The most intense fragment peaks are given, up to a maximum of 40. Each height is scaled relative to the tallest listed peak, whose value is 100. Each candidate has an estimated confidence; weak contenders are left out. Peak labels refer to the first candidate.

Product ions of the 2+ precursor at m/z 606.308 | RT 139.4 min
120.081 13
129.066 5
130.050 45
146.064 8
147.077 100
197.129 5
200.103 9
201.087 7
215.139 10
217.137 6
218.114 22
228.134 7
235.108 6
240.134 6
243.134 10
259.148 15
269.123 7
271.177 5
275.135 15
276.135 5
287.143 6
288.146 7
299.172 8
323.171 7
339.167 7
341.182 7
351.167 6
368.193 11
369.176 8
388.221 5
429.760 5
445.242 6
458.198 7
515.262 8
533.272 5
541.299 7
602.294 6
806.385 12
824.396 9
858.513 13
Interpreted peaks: 147.077 (y1 +Q), 218.114 (y2 +A), 275.135 (y3 +G), 388.221 (y4 +L), 445.242 (y5 +G), 200.103 (b2 +QA), 533.272 (b5 +SVF), 824.396 (b8 +SFG), 129.066 (y1-H2O), 130.050 (y1-NH3), 201.087 (y2-NH3), 269.123 (b3-H2O), 368.193 (b4-H2O), 369.176 (b4-NH3), 515.262 (b5-H2O), 602.294 (b6-H2O), 806.385 (b8-H2O), 228.134 (GLG internal), 235.108 (FS internal), 299.172 (GLGA internal), 120.081 (Imm-F)
Peptide: QASVFSFGLGAQ
Estimated confidence: 0.99
PTMs: none
Intensity explained: 69%
Bond coverage: 7 of 11
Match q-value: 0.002
Source protein: Collagen alpha-3(VI) chain (COL6A3, P12111)
Protein positions: 371-382
Stretches of unproven order: Q1-A2, S3-F5, S6-F7

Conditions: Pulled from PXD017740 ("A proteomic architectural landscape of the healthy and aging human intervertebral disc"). Species of origin: Homo sapiens. Recorded for this sample: material: intervertebral disc; extract: 4M guanidine hydrochloride extract, tryptic peptides; fraction: high pH reversed-phase fraction 2. The peptides result from digestion with trypsin. The mass spectrometer used was Orbitrap Fusion Lumos, with HCD as the fragmentation method.